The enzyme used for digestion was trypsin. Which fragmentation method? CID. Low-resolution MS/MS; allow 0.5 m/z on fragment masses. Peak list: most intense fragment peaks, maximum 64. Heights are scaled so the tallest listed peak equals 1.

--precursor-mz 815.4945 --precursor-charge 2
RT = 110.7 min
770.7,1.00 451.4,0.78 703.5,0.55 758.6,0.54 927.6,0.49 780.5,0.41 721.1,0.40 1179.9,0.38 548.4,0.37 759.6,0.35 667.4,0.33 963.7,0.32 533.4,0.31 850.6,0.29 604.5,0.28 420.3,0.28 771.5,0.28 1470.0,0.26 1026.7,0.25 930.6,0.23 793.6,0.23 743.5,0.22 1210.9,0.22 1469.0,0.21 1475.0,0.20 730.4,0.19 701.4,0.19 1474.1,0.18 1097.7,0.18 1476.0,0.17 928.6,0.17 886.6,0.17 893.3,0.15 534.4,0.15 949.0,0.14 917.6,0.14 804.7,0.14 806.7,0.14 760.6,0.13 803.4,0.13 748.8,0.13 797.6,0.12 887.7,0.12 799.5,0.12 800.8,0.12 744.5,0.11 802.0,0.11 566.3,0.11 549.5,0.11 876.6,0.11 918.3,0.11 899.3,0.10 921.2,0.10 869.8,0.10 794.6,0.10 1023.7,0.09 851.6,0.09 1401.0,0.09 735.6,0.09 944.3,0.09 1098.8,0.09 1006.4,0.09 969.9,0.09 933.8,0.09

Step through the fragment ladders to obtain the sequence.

Since the precursor at m/z 815.4945 has charge 2+, its neutral mass is 1628.974 Da.

y ladder, read from the C-terminal end, beginning with water plus a proton (19.018):
y1 451.4: +432.4 = K(+304.21)
y3 667.4: +216.0 = a gap, perhaps D + T, or E + S
y4 780.5: +113.1 = L/I
y5 927.6: +147.1 = F
y6 1026.7: +99.1 = V
y7 1097.7: +71.0 = A
y8 1210.9: +113.2 = L/I
Mass difference, last y ion to MH+: 419.1 = D with the terminal +304.21

b-ion ladder, read starting at the N-terminus, from a single proton (1.007):
b1 420.3: +419.3 = D with the terminal +304.21
b2 533.4: +113.1 = L/I
b3 604.5: +71.1 = A
b4 703.5: +99.0 = V
b5 850.6: +147.1 = F
b6 963.7: +113.1 = L/I
b8 1179.9: +216.2 = a gap, perhaps D + T, or E + S
(MH+ - H2O) less the final b ion: 432.1 = K(+304.21)

So far the sequence reads (+304.21)-DLAVFL[216.2]K(+304.21), with masses in place of the unread parts. Each L may be isoleucine.

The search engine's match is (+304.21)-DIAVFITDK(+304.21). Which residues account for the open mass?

TD weighs 216.075, for the gap of 216.2.
Peptide mass: 1628.963 Da (calculated).

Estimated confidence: 99%
Fragment annotation: 451.4 y1; 703.5 b4; 927.6 y5; 780.5 y4; 1179.9 b8; 548.4 y2-18; 667.4 y3; 963.7 b6; 533.4 b2; 850.6 b5; 604.5 b3; 420.3 b1; 1026.7 y6; 1210.9 y8; 1097.7 y7; 928.6 y5 isotope; 534.4 b2 isotope; 806.7 p-18^2+; 549.5 y2-18 isotope; 851.6 b5 isotope; 1098.8 y7 isotope